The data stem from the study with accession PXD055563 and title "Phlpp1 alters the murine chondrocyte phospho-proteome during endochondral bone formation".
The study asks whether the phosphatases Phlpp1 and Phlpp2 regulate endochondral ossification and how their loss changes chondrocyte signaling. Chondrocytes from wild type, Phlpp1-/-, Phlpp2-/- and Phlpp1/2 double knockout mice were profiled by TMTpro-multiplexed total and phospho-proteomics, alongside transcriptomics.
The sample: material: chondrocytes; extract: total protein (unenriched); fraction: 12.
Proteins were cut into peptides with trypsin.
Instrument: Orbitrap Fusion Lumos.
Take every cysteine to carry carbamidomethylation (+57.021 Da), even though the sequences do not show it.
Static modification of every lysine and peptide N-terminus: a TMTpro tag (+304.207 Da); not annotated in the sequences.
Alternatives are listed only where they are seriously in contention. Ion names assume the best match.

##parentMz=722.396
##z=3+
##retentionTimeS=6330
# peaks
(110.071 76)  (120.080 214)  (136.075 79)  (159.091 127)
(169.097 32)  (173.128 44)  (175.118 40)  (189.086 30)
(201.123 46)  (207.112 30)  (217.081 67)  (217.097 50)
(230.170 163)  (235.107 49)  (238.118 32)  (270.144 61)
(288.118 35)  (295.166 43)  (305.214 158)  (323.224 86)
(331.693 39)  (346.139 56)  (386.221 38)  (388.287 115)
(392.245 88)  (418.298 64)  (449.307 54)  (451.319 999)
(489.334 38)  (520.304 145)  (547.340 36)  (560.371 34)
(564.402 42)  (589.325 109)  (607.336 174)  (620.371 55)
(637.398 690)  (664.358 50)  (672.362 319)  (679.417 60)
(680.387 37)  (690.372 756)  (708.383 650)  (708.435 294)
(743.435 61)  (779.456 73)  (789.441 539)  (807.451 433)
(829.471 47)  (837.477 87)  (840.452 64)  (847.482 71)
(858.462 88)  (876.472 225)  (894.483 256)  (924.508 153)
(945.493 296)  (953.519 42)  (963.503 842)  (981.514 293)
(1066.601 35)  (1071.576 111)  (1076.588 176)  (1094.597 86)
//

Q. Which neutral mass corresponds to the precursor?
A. Neutral mass: 2164.166 Da; formula: (m/z − 1.00728) × 3.

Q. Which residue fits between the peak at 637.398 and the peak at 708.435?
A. The residue matching the gap of 71.037 is alanine (A), residue mass 71.037.

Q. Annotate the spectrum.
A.
  451.319 y1 +K
  637.398 y2 +W
  708.435 y3 +A
  837.477 y4 +E
  924.508 y5 +S
  1071.576 y6 +F
  392.245 b1 +S
  520.304 b2 +Q
  607.336 b3 +S
  708.383 b4 +T
  807.451 b5 +V
  894.483 b6 +S
  981.514 b7 +S
  1094.597 b8 +I
  620.371 y2-NH3
  589.325 b3-H2O
  690.372 b4-H2O
  789.441 b5-H2O
  876.472 b6-H2O
  963.503 b7-H2O
  1076.588 b8-H2O
  680.387 a4
  779.456 a5
  953.519 a7
  1066.601 a8
  173.128 TV-CO internal
  189.086 ST internal
  201.123 TV internal
  207.112 FS-CO internal
  217.081 SE internal
  217.097 FS-H2O internal
  235.107 FS internal
  288.118 SEA internal
  120.080 immonium F
  159.091 immonium W
  305.214 intact tag

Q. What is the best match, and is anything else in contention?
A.
* SQSTVSSIFSEAWK, secure